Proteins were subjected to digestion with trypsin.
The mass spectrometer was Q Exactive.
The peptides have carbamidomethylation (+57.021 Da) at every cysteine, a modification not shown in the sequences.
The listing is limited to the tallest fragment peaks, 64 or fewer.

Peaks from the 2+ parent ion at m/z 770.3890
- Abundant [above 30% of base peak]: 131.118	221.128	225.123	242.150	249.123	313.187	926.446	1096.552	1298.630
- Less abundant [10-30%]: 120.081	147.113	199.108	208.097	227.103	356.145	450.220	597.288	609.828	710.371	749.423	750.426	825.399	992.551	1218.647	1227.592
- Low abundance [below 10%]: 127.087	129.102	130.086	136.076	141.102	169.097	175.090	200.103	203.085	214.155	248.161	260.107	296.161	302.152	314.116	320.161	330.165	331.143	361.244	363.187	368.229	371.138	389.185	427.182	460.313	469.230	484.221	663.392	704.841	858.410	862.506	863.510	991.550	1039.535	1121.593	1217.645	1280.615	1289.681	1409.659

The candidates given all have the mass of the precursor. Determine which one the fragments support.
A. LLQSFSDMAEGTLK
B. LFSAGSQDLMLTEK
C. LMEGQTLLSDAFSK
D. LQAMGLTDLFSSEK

Select D (LQAMGLTDLFSSEK).

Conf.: 99%
Fragment ions: b2 242.150; b3 313.187; y10 1096.552; y12 1298.630; y8 926.446; b2-NH3 225.123; y4 450.220; y11 1227.592; y6 710.371; y5 597.288; y7 825.399; immonium F 120.081; y1 147.113; y1-H2O 129.102; y9 1039.535; y3 363.187; y13-H2O++ 704.841; b3-NH3 296.161; LTD internal 330.165; AMG internal 260.107; y1-NH3 130.086; QA internal 200.103; y12-H2O 1280.615; a2 214.155; AM internal 203.085; b5-NH3 484.221; QAM internal 331.143; AM-CO internal 175.090; y13-NH3 1409.659; MGL internal 302.152
Further peaks fit a co-eluting peptide: TFAPEEISAMVLTK, charge 2, m/z 768.90; its peaks: y2 248.161; b2 249.123; b3 320.161; y3 361.244; y4 460.313; y7 749.423; y8 862.506; y9 991.550; y11 1217.645